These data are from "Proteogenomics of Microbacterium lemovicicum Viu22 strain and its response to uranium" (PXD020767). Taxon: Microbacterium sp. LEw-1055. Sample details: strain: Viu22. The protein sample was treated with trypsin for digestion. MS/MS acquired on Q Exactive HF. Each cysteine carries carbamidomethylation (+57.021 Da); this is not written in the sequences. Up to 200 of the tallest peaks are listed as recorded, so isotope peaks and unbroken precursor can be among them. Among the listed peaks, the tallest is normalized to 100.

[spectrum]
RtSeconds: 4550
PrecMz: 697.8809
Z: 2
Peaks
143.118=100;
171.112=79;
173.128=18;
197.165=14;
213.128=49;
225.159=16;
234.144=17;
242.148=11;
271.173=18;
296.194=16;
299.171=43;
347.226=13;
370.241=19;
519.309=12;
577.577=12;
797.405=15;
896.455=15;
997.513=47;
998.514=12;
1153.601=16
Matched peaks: 234.14: y2 +SK | 347.23: y3 +I | 519.31: y5 +TA | 797.41: y7 +DY | 896.46: y8 +V | 997.51: y9 +T | 1153.60: y11 +GV | 171.11: b2 +GL | 242.15: b3 +A | 299.17: b4 +G | 143.12: a2 | 271.17: a4 | 998.51: y9 isotope
Likeliest peptide: GLAGVTVDYTAISK
Confidence in the match: 99%
Lower-ranked matches: nothing close
PTMs: none
Chemical formula: C62H103N15O21
Monoisotopic mass: 1393.7453 Da
Precursor mass error: +1.4 ppm
Bonds covered: 9 of 13
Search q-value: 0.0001
Neutral mass: 1393.747 Da
Order not fixed by the main ion series: G1-L2, D8-Y9, T10-A11, S13-K14